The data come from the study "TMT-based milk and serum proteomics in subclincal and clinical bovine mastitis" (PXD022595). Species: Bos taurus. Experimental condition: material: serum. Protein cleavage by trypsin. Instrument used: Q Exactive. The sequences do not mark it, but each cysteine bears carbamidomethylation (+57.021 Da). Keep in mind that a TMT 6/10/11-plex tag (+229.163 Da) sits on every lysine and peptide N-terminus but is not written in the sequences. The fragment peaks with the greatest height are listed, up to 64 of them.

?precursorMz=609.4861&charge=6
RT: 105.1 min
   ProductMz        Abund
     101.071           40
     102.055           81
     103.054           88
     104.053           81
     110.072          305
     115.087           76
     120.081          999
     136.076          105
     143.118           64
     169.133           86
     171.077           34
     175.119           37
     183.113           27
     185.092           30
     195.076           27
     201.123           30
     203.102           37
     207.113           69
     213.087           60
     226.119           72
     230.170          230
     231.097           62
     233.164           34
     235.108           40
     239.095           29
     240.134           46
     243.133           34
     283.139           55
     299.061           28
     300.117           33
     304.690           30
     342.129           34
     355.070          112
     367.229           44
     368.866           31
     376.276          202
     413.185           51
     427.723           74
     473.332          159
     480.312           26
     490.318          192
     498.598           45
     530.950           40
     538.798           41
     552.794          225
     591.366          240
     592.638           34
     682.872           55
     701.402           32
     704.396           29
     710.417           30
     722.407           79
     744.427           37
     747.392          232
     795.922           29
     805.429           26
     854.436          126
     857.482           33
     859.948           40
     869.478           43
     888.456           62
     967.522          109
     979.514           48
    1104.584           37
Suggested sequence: HLQMDIHIFEPQGISFLETESTFMTNK
Match probability: 0.99
Modifications: only the fixed ones
Mass error: +5.8 ppm
Bonds covered: 16 of 26
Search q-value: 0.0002
Protein: Inter-alpha-trypsin inhibitor heavy chain H4 (ITIH4, Q3T052)
Taxon: Bos taurus
Fragment matches: 376.276 [y1] | 490.318 [y2] | 591.366 [y3] | 722.407 [y4] | 869.478 [y5] | 367.229 [b1] | 480.312 [b2] | 304.690 [b3++] | 854.436 [b5] | 427.723 [b5++] | 967.522 [b6] | 1104.584 [b7] | 552.794 [b7++] | 368.866 [b7+++] | 682.872 [b9++] | 747.392 [b10++] | 498.598 [b10+++] | 795.922 [b11++] | 530.950 [b11+++] | 859.948 [b12++] | 888.456 [b13++] | 592.638 [b13+++] | 704.396 [y4-H2O] | 979.514 [b15-H2O++] | 183.113 [int. IS-H2O] | 201.123 [int. IS] | 203.102 [int. ET-CO] | 207.113 [int. SF-CO] | 213.087 [int. ET-H2O] | 226.119 [int. PQ] | 231.097 [int. ET] | 235.108 [int. SF] | 243.133 [int. LE] | 283.139 [int. PQG] | 101.071 [imm. Q] | 102.055 [imm. E] | 104.053 [imm. M] | 110.072 [imm. H] | 120.081 [imm. F] | 230.170 [tag ion]